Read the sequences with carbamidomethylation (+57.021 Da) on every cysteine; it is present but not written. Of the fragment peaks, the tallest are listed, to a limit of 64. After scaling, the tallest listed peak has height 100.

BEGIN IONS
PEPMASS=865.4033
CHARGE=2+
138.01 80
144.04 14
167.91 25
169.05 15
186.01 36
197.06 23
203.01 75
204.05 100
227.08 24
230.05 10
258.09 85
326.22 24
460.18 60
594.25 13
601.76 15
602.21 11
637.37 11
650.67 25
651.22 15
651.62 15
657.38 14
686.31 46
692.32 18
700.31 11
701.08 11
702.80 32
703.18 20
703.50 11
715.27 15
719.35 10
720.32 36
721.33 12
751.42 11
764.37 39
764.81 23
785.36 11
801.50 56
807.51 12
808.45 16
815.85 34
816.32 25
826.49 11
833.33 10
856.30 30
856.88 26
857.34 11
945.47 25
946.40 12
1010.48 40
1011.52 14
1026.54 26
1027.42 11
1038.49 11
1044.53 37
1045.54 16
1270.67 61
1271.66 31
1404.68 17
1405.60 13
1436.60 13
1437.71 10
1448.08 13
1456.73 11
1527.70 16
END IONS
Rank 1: VPEPCHPKVPEPCPS, 0.99
PTMs: only the fixed ones; Molecular formula: C75H116N20O23S2; Calculated monoisotopic mass: 1728.7964 Da; Precursor error: -2.5 ppm; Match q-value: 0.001; Source protein: Cornifin-B (SPRR1B, P22528); Position in protein: 61-75; Organism: Homo sapiens
Annotated peaks: 197.06 (b2) | 203.01 (y2) | 326.22 (b3) | 460.18 (y4) | 686.31 (y6) | 692.32 (a6) | 702.80 (y12(2+)) | 720.32 (b6) | 721.33 (b6 13C) | 764.37 (b13(2+)) | 785.36 (y7) | 815.85 (y14(2+)) | 856.30 (parent-18(2+)) | 945.47 (b8) | 946.40 (b8 13C) | 1010.48 (y9) | 1011.52 (y9 13C) | 1026.54 (b9-18) | 1027.42 (b9-18 13C) | 1044.53 (b9) | 1045.54 (b9 13C) | 1270.67 (b11) | 1271.66 (b11 13C) | 1404.68 (y12) | 1405.60 (y12 13C) | 1527.70 (b13)

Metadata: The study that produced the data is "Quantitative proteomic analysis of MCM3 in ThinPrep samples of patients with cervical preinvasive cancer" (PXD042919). Source species: Homo sapiens. Conditions of this sample: material: cervical cytology cells (ThinPrep liquid-based sample); method: Orbitrap Fusion, DDA. Peptides were produced with trypsin as the protease. Fragment tolerance: 0.5 m/z.